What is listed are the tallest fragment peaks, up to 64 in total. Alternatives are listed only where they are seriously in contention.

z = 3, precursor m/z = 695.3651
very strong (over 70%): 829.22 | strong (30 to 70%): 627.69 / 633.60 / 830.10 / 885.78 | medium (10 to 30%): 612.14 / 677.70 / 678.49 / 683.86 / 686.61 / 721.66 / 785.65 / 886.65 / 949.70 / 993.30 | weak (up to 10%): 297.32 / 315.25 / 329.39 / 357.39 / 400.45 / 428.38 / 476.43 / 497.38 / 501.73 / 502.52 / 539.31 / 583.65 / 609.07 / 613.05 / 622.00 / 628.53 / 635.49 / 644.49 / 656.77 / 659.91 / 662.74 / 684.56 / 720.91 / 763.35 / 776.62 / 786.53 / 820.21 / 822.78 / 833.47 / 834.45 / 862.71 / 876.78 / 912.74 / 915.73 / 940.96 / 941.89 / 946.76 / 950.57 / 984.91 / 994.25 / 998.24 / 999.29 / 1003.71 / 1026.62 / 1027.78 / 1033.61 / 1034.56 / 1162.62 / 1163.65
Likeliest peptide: VSQLSESMGYPIQAIHVPK
Estimated probability: 99%
Modifications: none | Elemental formula: C93H150N24O28S | Precursor mass error: -1.8 ppm | Intensity explained: 50% | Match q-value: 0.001 | Precursor neutral mass: 2083.073 Da
Identified fragments:
829.22	y15++
885.78	y16++
633.60	y17+++
785.65	y14++
949.70	y17++
677.70	y12++
612.14	y11++
993.30	y18++
662.74	y18+++
720.91	y13++
428.38	b4+
315.25	b3+
644.49	b6+

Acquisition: Species in the dataset: Bathymodiolus thermophilus and Bathymodiolus azoricus. Sample details: material: gill tissue. The digesting enzyme was trypsin. Fragments were measured at unit resolution, so match them within 0.5 m/z.